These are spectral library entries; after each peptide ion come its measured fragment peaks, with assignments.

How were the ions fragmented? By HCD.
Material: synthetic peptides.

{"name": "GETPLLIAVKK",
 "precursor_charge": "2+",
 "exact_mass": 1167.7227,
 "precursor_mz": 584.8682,
 "peak_mz": [129.102,141.066,147.113,159.076,183.150,187.071,211.144,242.113,243.097,270.109,275.208,288.119,324.229,341.146,374.276,392.786,441.312,445.313,469.824,482.831,491.836,498.256,558.399,562.857,566.859,567.358,575.863,593.327,607.417,611.341,671.480,706.411,708.463,724.422,735.517,784.564,876.513,881.618,894.528,982.665],
 "abundance": [4.74,2.44,8.77,8.40,2.90,46.47,4.93,4.41,5.84,4.78,9.09,34.52,3.28,2.21,3.69,2.08,100.00,13.06,2.69,26.04,83.38,2.47,14.97,2.57,4.13,5.42,73.30,3.92,4.72,4.60,15.80,2.83,2.04,2.93,2.92,11.69,2.94,98.48,3.56,15.46],
 "ann": ["y1-H2O","","y1","a2","int(PL-CO)","b2","int(PL)","","","b3-H2O","y2","b3","int(PLL)","","y3","y7++","y8++","y4","","y9-H2O++","y9++","b5","y5","","","","precursor-H2O++","b6-H2O","int(PLLIAV)","b6","y6","b7-H2O","","b7","","y7","b9-H2O","y8","b9","y9"]}
Posterior probability: 0.99

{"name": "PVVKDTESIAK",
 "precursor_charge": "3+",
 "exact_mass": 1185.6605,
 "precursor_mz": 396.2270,
 "peak_mz": [129.102,130.086,136.075,147.113,169.133,171.149,173.128,197.128,201.123,218.150,222.644,228.170,270.162,339.240,347.228,390.224,418.265,419.717,426.271,428.724,437.730,444.282,446.239,471.268,486.773,495.776,545.310,547.309,555.315,556.324,612.339,613.339,629.363,630.365,648.356,745.380,763.383,838.436,856.440,891.477],
 "abundance": [100.00,33.45,11.39,47.11,75.10,21.31,8.88,34.22,9.15,35.94,15.24,11.61,11.71,10.44,11.50,29.22,42.27,12.09,14.43,14.91,12.97,59.87,51.98,13.00,9.17,71.25,61.74,20.42,13.67,13.81,17.52,18.66,23.08,30.35,22.50,9.39,61.38,12.83,24.19,30.97],
 "ann": ["y1-H2O","y1-NH3","","y1","a2","","","b2","y2-NH3","y2","","int(VK)","b5++","","","precursor-H2O+++","y4","b8-H2O++","","b8++","y8-NH3++","","y8++","","y9-H2O++","y9++","y10++","y5","","","","","","","y6","","y7","b8-H2O","b8","y8"]}
Posterior probability: 0.99